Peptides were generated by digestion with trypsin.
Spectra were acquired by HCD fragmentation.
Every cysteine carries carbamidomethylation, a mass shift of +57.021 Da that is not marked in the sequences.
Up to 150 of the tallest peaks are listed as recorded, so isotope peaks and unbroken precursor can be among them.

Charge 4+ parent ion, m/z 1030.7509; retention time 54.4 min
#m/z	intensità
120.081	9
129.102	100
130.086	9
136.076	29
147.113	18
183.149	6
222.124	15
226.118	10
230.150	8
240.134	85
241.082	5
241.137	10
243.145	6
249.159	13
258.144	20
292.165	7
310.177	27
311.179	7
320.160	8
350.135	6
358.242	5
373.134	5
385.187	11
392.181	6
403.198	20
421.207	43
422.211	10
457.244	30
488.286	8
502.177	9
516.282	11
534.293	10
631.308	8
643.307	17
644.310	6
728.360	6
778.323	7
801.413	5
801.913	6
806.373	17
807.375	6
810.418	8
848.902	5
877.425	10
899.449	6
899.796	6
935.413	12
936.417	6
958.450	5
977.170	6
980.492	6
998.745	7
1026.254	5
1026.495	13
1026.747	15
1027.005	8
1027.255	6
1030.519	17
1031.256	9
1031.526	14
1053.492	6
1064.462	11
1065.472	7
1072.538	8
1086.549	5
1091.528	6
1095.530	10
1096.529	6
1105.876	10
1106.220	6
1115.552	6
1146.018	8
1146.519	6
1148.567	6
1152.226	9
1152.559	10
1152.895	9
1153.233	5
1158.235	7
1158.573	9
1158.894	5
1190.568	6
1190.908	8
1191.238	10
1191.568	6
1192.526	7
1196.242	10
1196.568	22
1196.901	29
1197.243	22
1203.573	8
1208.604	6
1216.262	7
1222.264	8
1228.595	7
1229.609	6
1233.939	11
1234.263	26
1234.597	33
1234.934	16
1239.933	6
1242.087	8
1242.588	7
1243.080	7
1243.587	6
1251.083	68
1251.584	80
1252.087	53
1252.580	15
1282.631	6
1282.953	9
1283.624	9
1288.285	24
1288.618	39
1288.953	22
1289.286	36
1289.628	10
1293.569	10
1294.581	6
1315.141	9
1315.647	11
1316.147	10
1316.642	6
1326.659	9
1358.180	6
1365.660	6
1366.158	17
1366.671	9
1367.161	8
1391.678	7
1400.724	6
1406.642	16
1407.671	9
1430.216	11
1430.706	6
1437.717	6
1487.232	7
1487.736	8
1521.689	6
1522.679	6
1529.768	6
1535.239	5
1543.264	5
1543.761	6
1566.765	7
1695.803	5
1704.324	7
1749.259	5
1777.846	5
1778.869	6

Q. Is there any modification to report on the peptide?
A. None to report.

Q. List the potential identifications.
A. EKYIDQEELNKTKPIWTRNPDDITQEEYGEFYK
Assignment confidence: firm, 99%

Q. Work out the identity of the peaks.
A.
ion	m/z
F immonium	120.081
y1-18	129.102
y1-17	130.086
Y immonium	136.076
y1	147.113
a2	230.150
b2-18	240.134
b2-18+i	241.137
int(NK)	243.145
b2	258.144
y2-18	292.165
y2	310.177
y2+i	311.179
int(EYG)	350.135
int(DQE)	373.134
int(YID)	392.181
b3-18	403.198
b3	421.207
b3+i	422.211
y3	457.244
int(DQEE)	502.177
b4-18	516.282
b4	534.293
b5-18	631.308
y5	643.307
y5+i	644.310
b13-18(2+)	801.413
b13-17(2+)	801.913
y6	806.373
y6+i	807.375
b13(2+)	810.418
y7	935.413
y7+i	936.417
precursor-18(4+)	1026.254
precursor-17(4+)	1026.495
precursor-17(4+)+i	1026.747
precursor-17(4+)+2i	1027.005
precursor-17(4+)+3i	1027.255
y8	1064.462
y8+i	1065.472
y18(2+)	1146.018
y18(2+)+i	1146.519
b9	1148.567
y9	1192.526
y29(3+)	1196.242
y29(3+)+i	1196.568
y29(3+)+2i	1196.901
y29(3+)+3i	1197.243
y30(3+)	1233.939
y20-18(2+)	1242.087
y20-18(2+)+i	1242.588
y20-18(2+)+2i	1243.080
y20-18(2+)+3i	1243.587
y20(2+)	1251.083
y20(2+)+i	1251.584
y20(2+)+2i	1252.087
y20(2+)+3i	1252.580
y31(3+)	1288.285
y31(3+)+i	1288.618
y31(3+)+2i	1288.953
y31(3+)+3i	1289.286
y10	1293.569
y10+i	1294.581
y21(2+)	1315.141
y21(2+)+i	1315.647
y21(2+)+2i	1316.147
y21(2+)+3i	1316.642
y22(2+)	1365.660
y22(2+)+i	1366.158
y22(2+)+2i	1366.671
y22(2+)+3i	1367.161
y11	1406.642
y12	1521.689
y25(2+)	1543.264
y25(2+)+i	1543.761

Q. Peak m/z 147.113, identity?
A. Identity of m/z 147.113: y1 - the last residue (K), charge 1+.

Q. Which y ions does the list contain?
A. y1, y2, y3, y5, y6, y7, y8, y9, y10, y11, y12, y18, y20, y21, y22, y25, y29, y30 and y31.

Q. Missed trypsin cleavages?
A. Yes: after K2, K11 and R18 (3 in all).

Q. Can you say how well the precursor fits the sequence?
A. Since the calculated m/z is 1030.7510, the error works out to -0.1 ppm.